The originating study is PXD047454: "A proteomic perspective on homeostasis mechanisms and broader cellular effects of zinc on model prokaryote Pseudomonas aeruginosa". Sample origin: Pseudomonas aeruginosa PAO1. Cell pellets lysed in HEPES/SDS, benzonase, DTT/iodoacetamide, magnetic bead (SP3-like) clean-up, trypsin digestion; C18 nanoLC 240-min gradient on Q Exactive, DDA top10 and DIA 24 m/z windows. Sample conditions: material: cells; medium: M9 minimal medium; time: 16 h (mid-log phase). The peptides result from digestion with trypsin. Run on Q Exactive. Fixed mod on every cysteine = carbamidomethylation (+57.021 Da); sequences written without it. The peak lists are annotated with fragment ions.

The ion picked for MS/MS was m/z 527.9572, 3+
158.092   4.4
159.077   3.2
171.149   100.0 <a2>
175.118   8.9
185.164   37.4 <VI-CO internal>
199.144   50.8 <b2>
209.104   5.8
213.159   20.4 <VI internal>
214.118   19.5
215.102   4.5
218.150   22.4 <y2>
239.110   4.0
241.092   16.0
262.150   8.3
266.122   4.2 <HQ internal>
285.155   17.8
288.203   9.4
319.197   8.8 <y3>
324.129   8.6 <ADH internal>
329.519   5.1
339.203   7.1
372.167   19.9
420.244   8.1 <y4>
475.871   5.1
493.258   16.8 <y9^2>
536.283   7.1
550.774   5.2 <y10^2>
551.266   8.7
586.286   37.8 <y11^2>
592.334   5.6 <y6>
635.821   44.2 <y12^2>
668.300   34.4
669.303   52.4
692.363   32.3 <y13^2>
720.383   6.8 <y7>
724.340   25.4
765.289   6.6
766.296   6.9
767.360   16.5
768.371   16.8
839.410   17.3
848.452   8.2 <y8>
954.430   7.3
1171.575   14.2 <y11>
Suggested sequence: VVIVADHQQTATTAK (99%)
Modified residues: none | Elemental formula: C68H116N20O23 | Precursor mass error: -1.5 ppm | Share of listed intensity explained: 56% | Backbone bonds with an ion: 11 of 14 | Stretches of unproven order: T10-A11, A14-K15